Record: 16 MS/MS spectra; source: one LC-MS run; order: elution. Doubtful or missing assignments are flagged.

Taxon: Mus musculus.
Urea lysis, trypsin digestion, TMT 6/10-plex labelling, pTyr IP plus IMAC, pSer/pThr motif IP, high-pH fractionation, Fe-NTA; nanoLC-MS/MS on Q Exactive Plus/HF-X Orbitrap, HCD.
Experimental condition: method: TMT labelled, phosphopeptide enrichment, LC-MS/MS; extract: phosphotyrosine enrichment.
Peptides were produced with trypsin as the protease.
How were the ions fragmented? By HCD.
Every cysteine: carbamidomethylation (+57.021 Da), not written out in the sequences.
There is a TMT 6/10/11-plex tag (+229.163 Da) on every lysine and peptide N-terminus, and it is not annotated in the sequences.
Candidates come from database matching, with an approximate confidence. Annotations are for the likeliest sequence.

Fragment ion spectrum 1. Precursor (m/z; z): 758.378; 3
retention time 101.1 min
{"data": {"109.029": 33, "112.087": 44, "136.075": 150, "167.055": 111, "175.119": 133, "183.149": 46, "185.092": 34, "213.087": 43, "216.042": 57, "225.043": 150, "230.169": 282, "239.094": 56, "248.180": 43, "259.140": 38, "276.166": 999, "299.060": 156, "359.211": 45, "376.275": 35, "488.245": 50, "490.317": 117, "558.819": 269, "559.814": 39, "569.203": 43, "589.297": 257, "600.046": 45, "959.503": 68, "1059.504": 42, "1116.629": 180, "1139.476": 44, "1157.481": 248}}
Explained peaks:
112.087  immonium R-NH3
136.075  immonium Y
175.119  y1
185.092  PS internal
213.087  DP internal
216.042  immonium Y(ph)
230.169  intact tag
259.140  y2-NH3
276.166  y2
359.211  b1
488.245  y4
558.819  b6^2+
569.203  DPLY(ph) internal
589.297  y5
1116.629  b6
1139.476  y9-H2O
1157.481  y9
Top hit: EKPSTDPLY(ph)DTPDTR [80%]; alternatively EKPSTDPLYDT(ph)PDTR [5%]
Too few site-determining ions to place the modification firmly.

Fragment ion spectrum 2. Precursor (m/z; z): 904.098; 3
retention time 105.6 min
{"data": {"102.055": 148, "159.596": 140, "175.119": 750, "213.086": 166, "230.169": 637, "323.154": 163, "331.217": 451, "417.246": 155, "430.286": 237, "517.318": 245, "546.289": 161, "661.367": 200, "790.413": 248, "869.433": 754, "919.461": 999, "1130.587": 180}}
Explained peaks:
102.055  immonium E
175.119  y1
213.086  PD internal
230.169  intact tag
331.217  b1
417.246  y3
430.286  b2
517.318  b3
546.289  y4
661.367  b5
790.413  b6
869.433  y7
919.461  b7
Top hit: TVSGSEEPLPDT(ph)YRPPEELER [55%]; alternatively TVSGSEEPLPDTY(ph)RPPEELER [45%]
Too few site-determining ions to place the modification firmly.

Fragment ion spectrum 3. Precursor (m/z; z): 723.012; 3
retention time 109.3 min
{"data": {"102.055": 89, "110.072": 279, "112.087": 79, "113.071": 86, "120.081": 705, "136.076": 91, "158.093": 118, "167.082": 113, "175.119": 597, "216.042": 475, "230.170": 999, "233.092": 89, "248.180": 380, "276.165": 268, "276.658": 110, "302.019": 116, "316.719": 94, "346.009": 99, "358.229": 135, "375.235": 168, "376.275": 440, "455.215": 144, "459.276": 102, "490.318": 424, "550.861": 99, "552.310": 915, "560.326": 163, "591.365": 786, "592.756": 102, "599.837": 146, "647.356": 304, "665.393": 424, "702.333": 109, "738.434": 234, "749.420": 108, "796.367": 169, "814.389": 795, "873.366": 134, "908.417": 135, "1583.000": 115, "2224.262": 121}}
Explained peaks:
102.055  immonium E
110.072  immonium H
120.081  immonium F
136.076  immonium Y
216.042  immonium Y(ph)
230.170  intact tag
276.658  b3^2+
358.229  b1
376.275  y1
490.318  y2
552.310  b3
591.365  y3
592.756  b7^2+
665.393  b4
738.434  y4
908.417  b5
Top hit: QGHIY(ph)M(ox)EMNFTNK [85%]; alternatively QGHIY(ph)MEM(ox)NFTNK [15%]
Too few site-determining ions to place the modification firmly.
Calculated mass: 2166.0045 Da; Intensity explained: 57%; Order taken from the database: G2-H3, M6-E7, M8-N9

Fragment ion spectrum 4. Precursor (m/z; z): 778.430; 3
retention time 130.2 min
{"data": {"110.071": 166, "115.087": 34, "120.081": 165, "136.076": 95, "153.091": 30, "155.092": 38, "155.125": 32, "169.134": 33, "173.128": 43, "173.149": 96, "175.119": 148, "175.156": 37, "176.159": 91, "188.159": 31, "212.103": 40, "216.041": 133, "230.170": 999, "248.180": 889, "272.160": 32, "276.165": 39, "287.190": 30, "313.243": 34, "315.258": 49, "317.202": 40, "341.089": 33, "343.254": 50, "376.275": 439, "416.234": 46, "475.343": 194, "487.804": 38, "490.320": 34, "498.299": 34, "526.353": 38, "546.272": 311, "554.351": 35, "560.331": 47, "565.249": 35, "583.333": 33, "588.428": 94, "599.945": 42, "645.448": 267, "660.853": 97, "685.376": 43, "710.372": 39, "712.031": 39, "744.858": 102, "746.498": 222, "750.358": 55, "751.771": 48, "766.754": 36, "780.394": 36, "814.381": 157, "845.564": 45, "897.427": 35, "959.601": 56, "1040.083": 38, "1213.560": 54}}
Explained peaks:
136.076  immonium Y
216.041  immonium Y(ph)
230.170  intact tag
272.160  TGL internal
317.202  b1
376.275  y1
475.343  y2
546.272  b3
588.428  y3
645.448  y4
744.858  b8^2+
746.498  y5
845.564  y6
959.601  y7
Top hit: SNDKVY(ph)ENVTGLVK [99%]
Calculated mass: 2332.2648 Da; Intensity explained: 49%; Order taken from the database: N2-D3, K4-E7

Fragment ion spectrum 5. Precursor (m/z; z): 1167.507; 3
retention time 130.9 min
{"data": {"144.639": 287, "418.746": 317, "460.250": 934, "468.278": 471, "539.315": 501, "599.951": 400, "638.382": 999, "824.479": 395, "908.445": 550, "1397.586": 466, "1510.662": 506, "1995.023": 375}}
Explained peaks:
460.250  y4
468.278  b2
539.315  b3
638.382  b4
824.479  b6
908.445  y8-CH4SO
Top hit: THAVSVSETDDY(ph)AEIIDEEDTYTM(ox)PSTR [25%]; alternatively THAVSVSETDDYAEIIDEEDTY(ph)TM(ox)PSTR [20%]; alternatively THAVSVS(ph)ETDDYAEIIDEEDTYTM(ox)PSTR [5%]
Too few site-determining ions to place the modification firmly.

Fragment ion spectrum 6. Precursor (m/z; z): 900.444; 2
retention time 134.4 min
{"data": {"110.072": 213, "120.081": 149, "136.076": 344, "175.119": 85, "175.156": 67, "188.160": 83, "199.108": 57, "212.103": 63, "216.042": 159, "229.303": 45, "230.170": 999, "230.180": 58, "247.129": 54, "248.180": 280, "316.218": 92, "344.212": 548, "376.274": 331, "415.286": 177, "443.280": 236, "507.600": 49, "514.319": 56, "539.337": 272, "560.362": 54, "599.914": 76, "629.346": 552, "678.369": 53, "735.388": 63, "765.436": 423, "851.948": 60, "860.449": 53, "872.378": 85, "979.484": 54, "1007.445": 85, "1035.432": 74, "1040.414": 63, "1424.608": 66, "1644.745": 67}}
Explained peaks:
136.076  immonium Y
216.042  immonium Y(ph)
230.170  intact tag
316.218  a1
344.212  b1
376.274  y1
415.286  a2
443.280  b2
514.319  b3
539.337  y2
629.346  b4
765.436  y4
872.378  b5
1007.445  a6
1035.432  b6
1424.608  b9
Top hit: NVADY(ph)YPEYK [95%]
Calculated mass: 1798.8585 Da; Intensity explained: 72%; Order taken from the database: P7-E8

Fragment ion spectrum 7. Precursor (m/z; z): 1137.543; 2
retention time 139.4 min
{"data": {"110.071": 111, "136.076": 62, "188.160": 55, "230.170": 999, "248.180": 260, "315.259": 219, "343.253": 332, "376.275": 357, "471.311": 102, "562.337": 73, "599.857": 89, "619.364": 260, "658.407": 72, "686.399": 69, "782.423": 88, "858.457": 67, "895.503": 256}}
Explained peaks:
136.076  immonium Y
230.170  intact tag
315.259  a1
343.253  b1
376.275  y1
471.311  b2
562.337  y3
619.364  y4
658.407  a4
686.399  b4
782.423  y5
858.457  b6
895.503  y6
Top hit: IQNTGDY(ph)YDLYGGEK [70%]; alternatively IQNTGDYY(ph)DLYGGEK [30%]
Too few site-determining ions to place the modification firmly.

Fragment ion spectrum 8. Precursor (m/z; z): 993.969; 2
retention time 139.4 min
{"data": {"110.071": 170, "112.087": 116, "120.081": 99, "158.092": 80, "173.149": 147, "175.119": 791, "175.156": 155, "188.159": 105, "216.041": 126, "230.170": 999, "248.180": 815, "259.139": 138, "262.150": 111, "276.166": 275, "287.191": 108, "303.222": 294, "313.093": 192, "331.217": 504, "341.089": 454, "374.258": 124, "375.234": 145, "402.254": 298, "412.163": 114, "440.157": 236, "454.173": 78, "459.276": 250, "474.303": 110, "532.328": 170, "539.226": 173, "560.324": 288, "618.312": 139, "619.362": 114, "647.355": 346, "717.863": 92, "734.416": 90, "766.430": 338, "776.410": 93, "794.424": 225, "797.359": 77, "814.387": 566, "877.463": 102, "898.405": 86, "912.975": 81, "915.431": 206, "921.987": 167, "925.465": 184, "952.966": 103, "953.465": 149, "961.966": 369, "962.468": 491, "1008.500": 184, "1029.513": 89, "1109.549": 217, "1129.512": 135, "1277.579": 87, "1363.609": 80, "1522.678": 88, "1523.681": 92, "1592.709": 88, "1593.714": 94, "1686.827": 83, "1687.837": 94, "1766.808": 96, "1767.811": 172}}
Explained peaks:
112.087  immonium R-NH3
120.081  immonium F
158.092  y1-NH3
175.119  y1
216.041  immonium Y(ph)
230.170  intact tag
259.139  y2-NH3
276.166  y2
303.222  a1
331.217  b1
374.258  a2
375.234  y3
402.254  b2
440.157  PY(ph)V internal
459.276  b3
474.303  y4
532.328  a4
539.226  PY(ph)VV internal
560.324  b4
619.362  a5
647.355  b5
766.430  a6
776.410  b6-H2O
794.424  b6
797.359  y6-NH3
814.387  y6
898.405  y7-NH3
915.431  y7
925.465  b7
961.966  parent-CH4SO^2+
962.468  parent-CH4SO^2+ M+1
1008.500  b8-CH4SO
1109.549  b9-CH4SO
1129.512  y9-CH4SO
1363.609  y11-CH4SO
1592.709  y14-CH4SO
1593.714  y14-CH4SO M+1
Top hit: TAGTSFMM(ox)TPY(ph)VVTR [95%]
Calculated mass: 1985.9195 Da; Intensity explained: 69%; Order taken from the database: P10-Y11

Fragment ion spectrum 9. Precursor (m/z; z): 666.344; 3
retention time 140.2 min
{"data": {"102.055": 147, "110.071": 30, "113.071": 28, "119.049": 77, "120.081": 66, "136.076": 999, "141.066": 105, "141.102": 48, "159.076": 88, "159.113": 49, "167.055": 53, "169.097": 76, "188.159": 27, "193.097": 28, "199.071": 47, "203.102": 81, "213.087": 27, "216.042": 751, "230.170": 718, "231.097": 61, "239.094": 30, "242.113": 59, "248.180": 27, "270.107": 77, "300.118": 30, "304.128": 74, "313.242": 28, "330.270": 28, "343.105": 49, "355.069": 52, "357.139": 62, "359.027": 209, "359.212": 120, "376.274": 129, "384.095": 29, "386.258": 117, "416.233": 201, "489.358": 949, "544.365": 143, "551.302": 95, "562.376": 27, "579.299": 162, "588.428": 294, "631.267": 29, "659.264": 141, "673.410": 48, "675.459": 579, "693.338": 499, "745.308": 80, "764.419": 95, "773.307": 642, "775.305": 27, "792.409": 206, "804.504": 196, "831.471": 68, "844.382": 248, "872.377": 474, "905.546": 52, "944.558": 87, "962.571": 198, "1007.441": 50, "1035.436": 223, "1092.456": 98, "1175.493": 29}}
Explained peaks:
102.055  immonium E
136.076  immonium Y
141.066  GT-H2O internal
159.076  GT internal
203.102  TE-CO internal
213.087  TE-H2O internal
216.042  immonium Y(ph)
230.170  intact tag
231.097  TE internal
359.212  b1
416.233  b2
489.358  y2
544.365  SVK internal
588.428  y3
631.267  a3
659.264  b3
673.410  ESVK internal
675.459  y4
745.308  a4
773.307  b4
804.504  y5
844.382  a5
872.377  b5
905.546  y6
944.558  y7-H2O
962.571  y7
1007.441  a6
1035.436  b6
1092.456  b7
1175.493  b8-H2O
Top hit: EGY(ph)NVYGTESVKI [75%]; alternatively EGYNVY(ph)GTESVKI [25%]
Too few site-determining ions to place the modification firmly.

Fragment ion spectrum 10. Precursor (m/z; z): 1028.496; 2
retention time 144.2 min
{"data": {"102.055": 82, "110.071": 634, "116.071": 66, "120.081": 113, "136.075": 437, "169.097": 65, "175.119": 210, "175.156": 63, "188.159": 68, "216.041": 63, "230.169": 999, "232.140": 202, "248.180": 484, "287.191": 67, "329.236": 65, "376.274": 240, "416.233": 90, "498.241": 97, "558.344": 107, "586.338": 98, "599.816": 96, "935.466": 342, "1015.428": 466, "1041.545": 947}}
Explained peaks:
102.055  immonium E
110.071  immonium H
136.075  immonium Y
175.119  y1
216.041  immonium Y(ph)
230.169  intact tag
232.140  y2
287.191  b1
416.233  b2
498.241  y4
558.344  a4
586.338  b4
1015.428  b7
1041.545  y9
Top hit: GEGLY(ph)ADPYGLLHEGR [90%]
Calculated mass: 2054.9666 Da; Intensity explained: 74%; Order taken from the database: G3-L4, Y5-D7, P8-L12, H13-E14

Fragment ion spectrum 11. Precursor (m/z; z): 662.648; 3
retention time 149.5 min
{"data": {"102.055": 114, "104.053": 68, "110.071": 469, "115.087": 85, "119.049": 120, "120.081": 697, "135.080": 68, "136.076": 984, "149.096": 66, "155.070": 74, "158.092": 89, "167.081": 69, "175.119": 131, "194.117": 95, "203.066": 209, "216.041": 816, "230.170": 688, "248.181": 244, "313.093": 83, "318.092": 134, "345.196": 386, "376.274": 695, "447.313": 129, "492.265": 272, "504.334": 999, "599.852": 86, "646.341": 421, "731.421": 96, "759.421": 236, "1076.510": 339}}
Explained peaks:
120.081  immonium F
136.076  immonium Y
203.066  SD internal
216.041  immonium Y(ph)
230.170  intact tag
318.092  SDD internal
345.196  b1
376.274  y1
447.313  y2
492.265  b2
504.334  y3
646.341  b4
759.421  b5
1076.510  b8
Top hit: DFPGLSDDYY(ph)GAK [55%]; alternatively DFPGLSDDY(ph)YGAK [40%]
Too few site-determining ions to place the modification firmly.

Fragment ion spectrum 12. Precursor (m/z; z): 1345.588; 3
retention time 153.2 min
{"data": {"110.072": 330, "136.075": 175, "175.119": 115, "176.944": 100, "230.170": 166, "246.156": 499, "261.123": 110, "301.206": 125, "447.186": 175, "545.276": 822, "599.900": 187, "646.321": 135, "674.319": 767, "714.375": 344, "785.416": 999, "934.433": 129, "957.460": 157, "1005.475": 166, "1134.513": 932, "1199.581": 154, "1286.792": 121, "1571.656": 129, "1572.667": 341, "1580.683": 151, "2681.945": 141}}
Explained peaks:
110.072  immonium H
136.075  immonium Y
175.119  y1
230.170  intact tag
246.156  y2
261.123  PY internal
301.206  b1
447.186  PYAD internal
545.276  b3
646.321  a4
674.319  b4
714.375  y6
785.416  y7
934.433  b6
957.460  y9
1005.475  b7
1134.513  b8
1199.581  y11
1571.656  y13
1580.683  b12
Top hit: AEDEPYAEPYADYGGLQEHVY(ph)EEIGDAPELEAR [75%]; alternatively AEDEPYAEPYADY(ph)GGLQEHVYEEIGDAPELEAR [10%]
Too few site-determining ions to place the modification firmly.

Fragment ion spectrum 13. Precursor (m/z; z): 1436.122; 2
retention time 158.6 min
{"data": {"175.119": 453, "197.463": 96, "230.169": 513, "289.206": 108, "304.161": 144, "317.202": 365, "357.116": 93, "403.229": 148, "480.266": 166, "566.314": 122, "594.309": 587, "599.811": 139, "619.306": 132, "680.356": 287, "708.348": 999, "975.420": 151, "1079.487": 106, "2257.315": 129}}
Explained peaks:
175.119  y1
230.169  intact tag
289.206  a1
304.161  y2
317.202  b1
403.229  y3
480.266  b2
566.314  a3
594.309  b3
619.306  y5
680.356  a4
708.348  b4
975.420  y7
Top hit: SYNNPPCEENLFSDY(ph)ISEVER [80%]; alternatively SYNNPPCEENLFS(ph)DYISEVER [5%]
Too few site-determining ions to place the modification firmly.

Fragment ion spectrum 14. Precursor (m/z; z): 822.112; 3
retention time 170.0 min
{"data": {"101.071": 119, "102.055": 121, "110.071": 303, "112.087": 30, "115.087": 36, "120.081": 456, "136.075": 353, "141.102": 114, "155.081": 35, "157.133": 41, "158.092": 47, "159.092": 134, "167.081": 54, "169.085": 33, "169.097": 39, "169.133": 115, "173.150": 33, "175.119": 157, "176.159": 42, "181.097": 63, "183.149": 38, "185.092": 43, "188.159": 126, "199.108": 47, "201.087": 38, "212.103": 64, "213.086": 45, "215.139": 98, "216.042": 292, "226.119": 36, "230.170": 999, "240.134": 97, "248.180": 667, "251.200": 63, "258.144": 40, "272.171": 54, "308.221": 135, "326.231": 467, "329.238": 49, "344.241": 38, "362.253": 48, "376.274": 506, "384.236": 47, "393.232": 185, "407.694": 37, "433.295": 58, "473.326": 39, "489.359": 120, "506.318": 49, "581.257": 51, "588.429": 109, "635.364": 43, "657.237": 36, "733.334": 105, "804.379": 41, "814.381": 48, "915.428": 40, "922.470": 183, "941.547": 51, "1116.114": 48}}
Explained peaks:
102.055  immonium E
112.087  immonium R-NH3
136.075  immonium Y
216.042  immonium Y(ph)
230.170  intact tag
376.274  y1
393.232  b1
489.359  y2
506.318  b2
588.429  y3
635.364  b3
922.470  b6
Top hit: YLETADY(ph)AIREEIVLK [90%]
Calculated mass: 2463.3068 Da; Intensity explained: 39%; Order taken from the database: T4-D6, Y7-I13

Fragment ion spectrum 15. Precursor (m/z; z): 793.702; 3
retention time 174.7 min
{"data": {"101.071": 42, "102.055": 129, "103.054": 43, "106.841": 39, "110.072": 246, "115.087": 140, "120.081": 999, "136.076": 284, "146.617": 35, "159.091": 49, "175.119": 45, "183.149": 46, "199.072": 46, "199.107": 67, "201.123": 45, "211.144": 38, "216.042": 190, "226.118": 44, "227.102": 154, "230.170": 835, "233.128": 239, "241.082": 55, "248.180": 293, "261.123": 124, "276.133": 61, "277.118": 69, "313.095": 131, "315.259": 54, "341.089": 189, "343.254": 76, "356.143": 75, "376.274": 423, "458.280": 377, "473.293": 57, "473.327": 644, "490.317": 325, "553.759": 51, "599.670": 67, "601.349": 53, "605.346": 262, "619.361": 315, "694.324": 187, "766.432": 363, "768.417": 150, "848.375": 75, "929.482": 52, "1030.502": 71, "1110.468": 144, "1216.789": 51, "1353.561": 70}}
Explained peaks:
102.055  immonium E
120.081  immonium F
136.076  immonium Y
216.042  immonium Y(ph)
230.170  intact tag
233.128  PY-CO internal
261.123  PY internal
277.118  FE internal
315.259  a1
343.254  b1
376.274  y1
458.280  b2
473.293  y2-NH3
490.317  y2
601.349  y3-H2O
605.346  b3
619.361  y3
766.432  y4
848.375  b4
929.482  y5
1110.468  b6
1353.561  b8
Top hit: IDFY(ph)FDENPYFENK [95%]; alternatively IDFYFDENPY(ph)FENK [5%]
Too few site-determining ions to place the modification firmly.
Calculated mass: 2378.0914 Da; Intensity explained: 64%; Order taken from the database: F5-D6, E7-N8

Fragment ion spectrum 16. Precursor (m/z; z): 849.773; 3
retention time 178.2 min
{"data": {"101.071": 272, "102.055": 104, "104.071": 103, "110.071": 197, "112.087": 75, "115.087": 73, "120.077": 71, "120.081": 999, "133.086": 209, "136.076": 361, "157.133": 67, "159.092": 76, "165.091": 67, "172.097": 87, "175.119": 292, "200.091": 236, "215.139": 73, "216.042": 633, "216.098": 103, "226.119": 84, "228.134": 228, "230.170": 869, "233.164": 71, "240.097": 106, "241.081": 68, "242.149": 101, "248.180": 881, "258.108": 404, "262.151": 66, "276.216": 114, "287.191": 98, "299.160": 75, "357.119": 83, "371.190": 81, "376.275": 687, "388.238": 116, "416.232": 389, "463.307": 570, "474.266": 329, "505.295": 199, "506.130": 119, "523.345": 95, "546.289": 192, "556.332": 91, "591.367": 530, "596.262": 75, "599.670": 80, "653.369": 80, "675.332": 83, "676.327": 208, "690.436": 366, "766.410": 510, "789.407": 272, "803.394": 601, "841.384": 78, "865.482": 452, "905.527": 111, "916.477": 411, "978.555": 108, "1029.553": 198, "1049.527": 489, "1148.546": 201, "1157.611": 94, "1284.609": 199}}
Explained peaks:
101.071  immonium Q
102.055  immonium E
136.076  immonium Y
216.042  immonium Y(ph)
230.170  intact tag
371.190  EQI internal
376.275  y1
463.307  y2
546.289  b3
591.367  y3
675.332  b4
690.436  y4
803.394  b5
905.527  y6
916.477  b6
1029.553  b7
1148.546  y7
1157.611  b8
Top hit: NMAEQIIQEIY(ph)SQVQSK [98%]
Calculated mass: 2546.2857 Da; Intensity explained: 41%; Order taken from the database: N1-A3, E9-I10, S12-Q13